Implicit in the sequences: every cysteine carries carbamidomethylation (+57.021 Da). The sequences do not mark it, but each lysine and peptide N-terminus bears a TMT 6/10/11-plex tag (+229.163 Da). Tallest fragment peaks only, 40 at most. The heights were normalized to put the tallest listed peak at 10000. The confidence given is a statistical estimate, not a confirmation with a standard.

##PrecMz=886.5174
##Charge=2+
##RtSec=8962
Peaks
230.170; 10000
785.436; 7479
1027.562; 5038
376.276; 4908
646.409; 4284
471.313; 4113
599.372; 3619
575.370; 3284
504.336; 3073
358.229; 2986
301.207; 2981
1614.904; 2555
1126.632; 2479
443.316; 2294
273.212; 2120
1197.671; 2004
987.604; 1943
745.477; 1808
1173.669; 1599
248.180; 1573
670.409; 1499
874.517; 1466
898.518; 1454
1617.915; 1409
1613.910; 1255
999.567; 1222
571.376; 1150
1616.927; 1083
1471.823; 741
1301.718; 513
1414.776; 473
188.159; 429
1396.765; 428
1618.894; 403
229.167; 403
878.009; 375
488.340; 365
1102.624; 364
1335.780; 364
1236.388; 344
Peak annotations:
376.28: y1+
504.34: y2+
575.37: y3+
646.41: y4+
745.48: y5+
874.52: y6+
987.60: y7+
1102.62: y8+
1173.67: y9+
1301.72: y10+
1471.82: y12+
301.21: b1+
358.23: b2+
471.31: b3+
599.37: b4+
670.41: b5+
785.44: b6+
898.52: b7+
1027.56: b8+
1126.63: b9+
1197.67: b10+
1396.77: b12+
273.21: a1+
443.32: a3+
571.38: a4+
999.57: a8+
878.01: parent-NH3++
230.17: tag ion
Proposed sequence: AGLQADLEVAAQK, secure, 99%
Formula: C72[13C]8H136N18[15N]2O24; Monoisotopic mass: 1771.0245 Da; Error: -2.4 ppm; Share of listed intensity explained: 88%; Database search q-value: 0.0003; From protein: Envoplakin (EVPL, Q92817); Protein positions: 987-999; Protein's organism: Homo sapiens

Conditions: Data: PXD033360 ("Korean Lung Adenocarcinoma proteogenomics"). The origin of the sample is Homo sapiens. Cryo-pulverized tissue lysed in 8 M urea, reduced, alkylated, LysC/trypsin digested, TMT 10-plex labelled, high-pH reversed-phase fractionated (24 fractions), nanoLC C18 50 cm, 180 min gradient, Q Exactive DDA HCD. Peptides were produced with trypsin as the protease. Spectra were acquired by HCD fragmentation; the instrument was Q Exactive.